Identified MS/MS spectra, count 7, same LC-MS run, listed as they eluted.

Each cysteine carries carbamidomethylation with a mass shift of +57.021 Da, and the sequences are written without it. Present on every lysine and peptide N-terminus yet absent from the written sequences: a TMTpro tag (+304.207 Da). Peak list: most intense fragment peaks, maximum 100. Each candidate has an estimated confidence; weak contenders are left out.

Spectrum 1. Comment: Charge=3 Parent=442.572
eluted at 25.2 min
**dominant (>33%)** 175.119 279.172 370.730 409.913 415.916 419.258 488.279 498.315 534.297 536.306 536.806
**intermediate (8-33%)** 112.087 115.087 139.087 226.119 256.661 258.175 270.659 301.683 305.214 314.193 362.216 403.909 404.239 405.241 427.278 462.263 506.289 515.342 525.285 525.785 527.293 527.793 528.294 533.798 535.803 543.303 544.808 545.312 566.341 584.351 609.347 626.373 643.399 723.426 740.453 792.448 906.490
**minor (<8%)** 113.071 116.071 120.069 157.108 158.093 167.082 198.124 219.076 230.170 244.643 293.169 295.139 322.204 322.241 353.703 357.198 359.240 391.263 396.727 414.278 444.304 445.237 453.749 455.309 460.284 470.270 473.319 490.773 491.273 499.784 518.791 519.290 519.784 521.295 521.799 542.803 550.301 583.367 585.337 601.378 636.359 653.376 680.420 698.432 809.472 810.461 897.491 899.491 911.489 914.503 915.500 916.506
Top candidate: NS(ph)PQALRR
Confidence: very strong, 99%
Elemental formula: C46[13C]7H94N17[15N]2O18P
Ions assigned: 112.087 = imm(R-NH3) | 157.108 = y1-H2O | 158.093 = y1-NH3 | 175.119 = y1 | 198.124 = int PQ-CO | 226.119 = int PQ | 258.175 = y4^2+ | 305.214 = cleaved tag | 314.193 = y2-NH3 | 322.204 = y5^2+ | 362.216 = y6-NH3^2+ | 370.730 = y6^2+ | 391.263 = a1 | 405.241 = y7-H3PO4^2+ | 409.913 = precursor-H3PO4^3+ | 419.258 = b1 | 427.278 = y3-NH3 | 444.304 = y3 | 488.279 = b2-H3PO4 | 498.315 = y4-NH3 | 515.342 = y4 | 566.341 = int PQALR | 585.337 = b3-H3PO4 | 626.373 = y5-NH3 | 643.399 = y5 | 723.426 = y6-NH3 | 740.453 = y6 | 809.472 = y7-H3PO4

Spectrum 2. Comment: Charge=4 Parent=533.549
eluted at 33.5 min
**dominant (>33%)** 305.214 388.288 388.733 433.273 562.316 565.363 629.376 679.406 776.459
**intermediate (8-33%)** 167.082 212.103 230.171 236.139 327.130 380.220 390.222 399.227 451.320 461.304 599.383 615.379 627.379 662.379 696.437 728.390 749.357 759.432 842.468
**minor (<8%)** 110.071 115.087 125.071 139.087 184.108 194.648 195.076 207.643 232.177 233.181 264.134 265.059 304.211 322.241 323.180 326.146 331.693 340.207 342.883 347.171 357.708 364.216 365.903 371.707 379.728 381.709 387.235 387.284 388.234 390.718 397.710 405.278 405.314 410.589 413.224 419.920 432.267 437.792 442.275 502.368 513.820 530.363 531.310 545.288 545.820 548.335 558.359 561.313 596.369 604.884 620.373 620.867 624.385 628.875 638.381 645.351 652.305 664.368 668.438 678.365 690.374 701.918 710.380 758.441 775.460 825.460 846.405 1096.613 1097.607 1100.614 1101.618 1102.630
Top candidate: QEPS(ph)PKPNNK
Confidence: very strong, 99%
Elemental formula: C72[13C]21H155N18[15N]6O29P
Ions assigned: 184.108 = int PN-CO | 212.103 = int PN | 265.059 = int PS(ph) | 305.214 = cleaved tag | 326.146 = int PNN | 331.693 = y3-NH3^2+ | 340.207 = y3^2+ | 380.220 = y4-NH3^2+ | 388.733 = y4^2+ | 405.278 = a1 | 433.273 = b1 | 451.320 = y1 | 502.368 = int PK-CO | 530.363 = int PK | 545.288 = b2-NH3 | 548.335 = y2-NH3 | 562.316 = b2 | 565.363 = y2 | 596.369 = y5-NH3^2+ | 604.884 = y5^2+ | 629.376 = b6-H3PO4^2+ | 662.379 = y3-NH3 | 678.365 = b6^2+ | 679.406 = y3 | 728.390 = b4-H3PO4 | 759.432 = y4-NH3 | 776.459 = y4

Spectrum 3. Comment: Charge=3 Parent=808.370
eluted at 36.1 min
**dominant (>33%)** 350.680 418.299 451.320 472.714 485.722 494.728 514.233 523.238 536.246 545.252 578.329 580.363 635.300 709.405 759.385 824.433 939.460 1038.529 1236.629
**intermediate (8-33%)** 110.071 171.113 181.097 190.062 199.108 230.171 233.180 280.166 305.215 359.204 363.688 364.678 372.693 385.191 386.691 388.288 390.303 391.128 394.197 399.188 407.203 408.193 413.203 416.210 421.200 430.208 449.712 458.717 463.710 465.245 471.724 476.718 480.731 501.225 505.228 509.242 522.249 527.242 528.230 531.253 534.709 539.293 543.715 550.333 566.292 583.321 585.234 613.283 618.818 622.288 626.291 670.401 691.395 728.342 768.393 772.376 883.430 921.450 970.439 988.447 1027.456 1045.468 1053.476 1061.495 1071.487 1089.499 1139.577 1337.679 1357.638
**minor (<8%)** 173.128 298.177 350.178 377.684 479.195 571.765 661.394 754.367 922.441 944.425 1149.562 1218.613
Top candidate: CTS(ph)HSETPTVDDEEK
Confidence: very strong, 98%
Elemental formula: C84[13C]14H158N21[15N]4O41PS
Ions assigned: 110.071 = imm(H) | 280.166 = int PTV-H2O | 298.177 = int PTV | 305.215 = cleaved tag | 386.691 = b4-H3PO4^2+ | 413.203 = int PTVD | 430.208 = b5-H3PO4^2+ | 451.320 = y1 | 465.245 = b1 | 479.195 = b5^2+ | 494.728 = b6-H3PO4^2+ | 528.230 = int PTVDD | 534.709 = b6-H2O^2+ | 543.715 = b6^2+ | 545.252 = b7-H3PO4^2+ | 566.292 = b2 | 580.363 = y2 | 585.234 = b7-H2O^2+ | 618.818 = y8^2+ | 691.395 = y3-H2O | 709.405 = y3 | 772.376 = b4-H3PO4 | 824.433 = y4 | 921.450 = y5-H2O | 922.441 = y5-NH3 | 939.460 = y5 | 988.447 = b6-H3PO4 | 1038.529 = y6 | 1089.499 = b7-H3PO4 | 1139.577 = y7 | 1218.613 = y8-H2O | 1236.629 = y8 | 1337.679 = y9

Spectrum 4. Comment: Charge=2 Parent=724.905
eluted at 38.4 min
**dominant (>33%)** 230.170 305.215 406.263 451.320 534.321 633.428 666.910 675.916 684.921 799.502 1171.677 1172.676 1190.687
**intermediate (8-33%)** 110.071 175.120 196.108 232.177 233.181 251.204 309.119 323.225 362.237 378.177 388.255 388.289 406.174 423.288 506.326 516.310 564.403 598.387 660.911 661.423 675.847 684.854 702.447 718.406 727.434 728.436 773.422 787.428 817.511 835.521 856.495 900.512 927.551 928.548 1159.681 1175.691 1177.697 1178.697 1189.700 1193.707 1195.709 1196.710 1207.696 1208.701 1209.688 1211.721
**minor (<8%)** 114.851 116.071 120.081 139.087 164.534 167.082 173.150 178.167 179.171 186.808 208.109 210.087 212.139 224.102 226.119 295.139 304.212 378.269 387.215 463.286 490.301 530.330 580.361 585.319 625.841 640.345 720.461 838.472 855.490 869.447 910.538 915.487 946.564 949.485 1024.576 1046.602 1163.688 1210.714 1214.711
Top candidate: TQPSS(ph)LK
Confidence: very strong, 99%
Elemental formula: C48[13C]14H108N11[15N]4O21P
Ions assigned: 305.215 = cleaved tag | 378.269 = a1 | 406.263 = b1 | 451.320 = y1 | 506.326 = a2 | 516.310 = b2-H2O | 534.321 = b2 | 564.403 = y2 | 633.428 = y3-H3PO4 | 675.916 = precursor-H3PO4^2+ | 718.406 = b4 | 720.461 = y4-H3PO4 | 787.428 = b5-H3PO4 | 817.511 = y5-H3PO4 | 900.512 = b6-H3PO4 | 915.487 = y5

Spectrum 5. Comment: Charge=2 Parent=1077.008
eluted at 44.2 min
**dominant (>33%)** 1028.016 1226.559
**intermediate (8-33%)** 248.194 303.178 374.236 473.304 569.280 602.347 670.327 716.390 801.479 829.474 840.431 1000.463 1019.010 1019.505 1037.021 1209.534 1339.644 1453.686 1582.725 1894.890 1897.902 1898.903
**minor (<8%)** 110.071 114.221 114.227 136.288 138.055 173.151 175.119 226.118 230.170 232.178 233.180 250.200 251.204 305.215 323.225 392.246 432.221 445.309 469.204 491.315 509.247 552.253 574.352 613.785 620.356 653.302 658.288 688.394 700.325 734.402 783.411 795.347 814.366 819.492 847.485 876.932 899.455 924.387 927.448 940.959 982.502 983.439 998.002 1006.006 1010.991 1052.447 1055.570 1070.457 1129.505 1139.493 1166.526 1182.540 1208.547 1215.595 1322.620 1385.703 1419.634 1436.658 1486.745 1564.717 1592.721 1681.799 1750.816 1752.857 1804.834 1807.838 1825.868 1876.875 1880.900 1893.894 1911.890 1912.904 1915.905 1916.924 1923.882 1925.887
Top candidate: S(ph)VENLPECGITHEQR
Confidence: very strong, 99%
Elemental formula: C80[13C]7H143N24[15N]2O33PS
Ions assigned: 110.071 = imm(H) | 175.119 = y1 | 303.178 = y2 | 305.215 = cleaved tag | 432.221 = y3 | 473.304 = b2-H3PO4 | 552.253 = y4-NH3 | 569.280 = y4 | 602.347 = b3-H3PO4 | 613.785 = y10^2+ | 653.302 = y5-NH3 | 658.288 = int PECGIT | 670.327 = y5 | 700.325 = b3 | 716.390 = b4-H3PO4 | 783.411 = y6 | 814.366 = b4 | 829.474 = b5-H3PO4 | 840.431 = y7 | 876.932 = b13-H3PO4^2+ | 899.455 = a5 | 927.448 = b5 | 940.959 = b14-H3PO4^2+ | 983.439 = y8-NH3 | 1000.463 = y8 | 1028.016 = precursor-H3PO4^2+ | 1055.570 = b7-H3PO4 | 1129.505 = y9 | 1208.547 = y10-H2O | 1209.534 = y10-NH3 | 1215.595 = b8-H3PO4 | 1226.559 = y10 | 1322.620 = y11-NH3 | 1339.644 = y11 | 1385.703 = b10-H3PO4 | 1436.658 = y12-NH3 | 1453.686 = y12 | 1486.745 = b11-H3PO4 | 1564.717 = y13-H2O | 1582.725 = y13 | 1681.799 = y14 | 1752.857 = b13-H3PO4 | 1880.900 = b14-H3PO4

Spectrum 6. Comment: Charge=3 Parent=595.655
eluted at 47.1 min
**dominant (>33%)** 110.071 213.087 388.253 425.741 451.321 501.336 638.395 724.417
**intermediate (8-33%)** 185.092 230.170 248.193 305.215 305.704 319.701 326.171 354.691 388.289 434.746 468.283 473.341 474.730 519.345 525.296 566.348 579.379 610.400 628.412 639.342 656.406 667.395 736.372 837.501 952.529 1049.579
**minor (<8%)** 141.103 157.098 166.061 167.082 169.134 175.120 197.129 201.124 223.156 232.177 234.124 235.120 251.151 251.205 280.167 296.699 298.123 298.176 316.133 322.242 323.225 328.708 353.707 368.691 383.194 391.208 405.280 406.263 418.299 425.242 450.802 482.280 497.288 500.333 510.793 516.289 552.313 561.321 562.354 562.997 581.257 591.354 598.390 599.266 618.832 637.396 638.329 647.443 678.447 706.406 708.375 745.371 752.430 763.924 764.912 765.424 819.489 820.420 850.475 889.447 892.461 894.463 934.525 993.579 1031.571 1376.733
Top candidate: T(ph)LHPDLGTDK
Confidence: very strong, 99%
Elemental formula: C63[13C]14H128N15[15N]4O26P
Ions assigned: 110.071 = imm(H) | 185.092 = int PD-CO | 213.087 = int PD | 223.156 = int LH-CO | 235.120 = int HP | 251.151 = int LH | 305.215 = cleaved tag | 319.701 = b3-H3PO4^2+ | 326.171 = int PDL | 353.707 = y4-H2O^2+ | 368.691 = b3^2+ | 383.194 = int PDLG | 425.741 = b5-H3PO4^2+ | 451.321 = y1 | 474.730 = b5^2+ | 482.280 = b6-H3PO4^2+ | 501.336 = b2-H3PO4 | 510.793 = b7-H3PO4^2+ | 516.289 = y7-H2O^2+ | 525.296 = y7^2+ | 561.321 = b8-H3PO4^2+ | 562.997 = precursor-H3PO4^3+ | 566.348 = y2 | 599.266 = int PDLGTD | 618.832 = b9-H3PO4^2+ | 638.395 = b3-H3PO4 | 667.395 = y3 | 706.406 = y4-H2O | 708.375 = a3 | 724.417 = y4 | 736.372 = b3 | 819.489 = y5-H2O | 837.501 = y5 | 850.475 = b5-H3PO4 | 934.525 = y6-H2O | 952.529 = y6 | 1031.571 = y7-H2O | 1049.579 = y7

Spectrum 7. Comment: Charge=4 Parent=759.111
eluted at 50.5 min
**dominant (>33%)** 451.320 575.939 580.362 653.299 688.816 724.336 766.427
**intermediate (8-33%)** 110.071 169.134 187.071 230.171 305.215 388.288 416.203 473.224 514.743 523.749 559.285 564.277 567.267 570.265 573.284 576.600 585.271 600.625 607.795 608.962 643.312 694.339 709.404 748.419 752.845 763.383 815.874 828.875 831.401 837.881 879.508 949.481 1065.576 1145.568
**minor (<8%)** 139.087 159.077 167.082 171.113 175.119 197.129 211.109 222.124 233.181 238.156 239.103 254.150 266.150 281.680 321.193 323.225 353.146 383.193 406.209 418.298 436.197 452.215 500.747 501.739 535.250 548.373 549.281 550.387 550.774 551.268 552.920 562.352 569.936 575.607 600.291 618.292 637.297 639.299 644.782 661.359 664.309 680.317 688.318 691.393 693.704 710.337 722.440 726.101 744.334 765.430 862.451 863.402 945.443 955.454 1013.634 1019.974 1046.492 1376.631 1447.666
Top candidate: EMEHNTVCAAGTS(ph)PVGEIGEEK
Confidence: strong, 85%
Runners-up: EMEHNTVCAAGT(ph)SPVGEIGEEK - very weak, 10%
Elemental formula: C111[13C]14H204N29[15N]4O47PS2
Ions assigned, assuming the first: 110.071 = imm(H) | 159.077 = int GT | 169.134 = int PV-CO | 171.113 = int IG | 187.071 = int GE | 197.129 = int PV | 254.150 = int PVG | 281.680 = y2-H2O^2+ | 305.215 = cleaved tag | 383.193 = int PVGE | 416.203 = b4^2+ | 451.320 = y1 | 473.224 = b5^2+ | 514.743 = b6-H2O^2+ | 523.749 = b6^2+ | 562.352 = y2-H2O | 564.277 = b7-H2O^2+ | 573.284 = b7^2+ | 580.362 = y2 | 644.782 = b8-NH3^2+ | 653.299 = b8^2+ | 688.816 = b9^2+ | 691.393 = y3-H2O | 694.339 = b3 | 709.404 = y3 | 724.336 = b10^2+ | 744.334 = b11-NH3^2+ | 748.419 = y4-H2O | 752.845 = b11^2+ | 766.427 = y4 | 831.401 = b4 | 837.881 = b13-H3PO4^2+ | 879.508 = y5 | 945.443 = b5 | 1046.492 = b6 | 1065.576 = y7 | 1145.568 = b7 | 1376.631 = b9 | 1447.666 = b10

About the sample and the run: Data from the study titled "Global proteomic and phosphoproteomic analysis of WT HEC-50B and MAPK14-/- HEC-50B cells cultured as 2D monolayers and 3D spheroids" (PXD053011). The analysed material came from Homo sapiens. The study asks how 3D spheroid culture, which mimics malignant peritoneal effusion, changes the proteome and phosphoproteome of high grade endometrial carcinoma cells, and whether the kinase MAPK14 (p38a) is needed for these changes. Wild type and MAPK14 knockout HEC-50B cells were grown as 2D monolayers or 3D spheroids for 12 days in biological triplicate, then TMTpro 16plex labelled and pooled. These runs are the phosphopeptide-enriched fractions of the pooled plex. CSK lysis, reduction/alkylation, LysC/trypsin digestion, TMTpro 16plex labelling, pooling, high pH reversed-phase fractionation, Fe-NTA phosphopeptide enrichment; nanoLC on Aurora C18, 100 min gradient, Orbitrap Exploris 480 turboTMTpro, HCD. Cleavage enzyme: trypsin. For these measurements the instrument was Orbitrap Exploris 480 and fragmentation was done by HCD.